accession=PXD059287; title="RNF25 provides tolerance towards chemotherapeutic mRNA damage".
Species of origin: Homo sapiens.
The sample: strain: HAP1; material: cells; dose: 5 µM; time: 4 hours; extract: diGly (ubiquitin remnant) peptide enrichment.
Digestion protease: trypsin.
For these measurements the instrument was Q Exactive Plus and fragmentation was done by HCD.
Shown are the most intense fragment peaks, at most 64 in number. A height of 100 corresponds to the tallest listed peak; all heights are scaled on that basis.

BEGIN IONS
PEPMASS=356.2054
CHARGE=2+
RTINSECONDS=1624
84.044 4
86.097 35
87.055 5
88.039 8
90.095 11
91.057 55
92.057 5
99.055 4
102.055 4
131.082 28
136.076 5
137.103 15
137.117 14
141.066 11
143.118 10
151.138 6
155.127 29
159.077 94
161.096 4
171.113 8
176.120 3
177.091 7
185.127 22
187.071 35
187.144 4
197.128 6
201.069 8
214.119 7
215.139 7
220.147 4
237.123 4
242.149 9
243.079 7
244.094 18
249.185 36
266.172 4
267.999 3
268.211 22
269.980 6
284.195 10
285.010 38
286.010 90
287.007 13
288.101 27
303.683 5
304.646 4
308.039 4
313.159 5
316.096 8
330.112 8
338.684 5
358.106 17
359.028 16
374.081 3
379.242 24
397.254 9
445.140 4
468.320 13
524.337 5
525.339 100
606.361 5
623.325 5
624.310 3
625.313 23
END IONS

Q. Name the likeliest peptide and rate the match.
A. DAGLAVR[Label:13C(6)15N(4)]
P(correct): 85%

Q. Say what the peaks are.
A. 525.339 is y5, 159.077 is a2, 187.071 is b2, 86.097 is immonium L/I, 185.127 is y1, 244.094 is b3, 468.320 is y4, 284.195 is y2, 242.149 is int AGL, 88.039 is a1

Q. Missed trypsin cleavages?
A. No site was missed.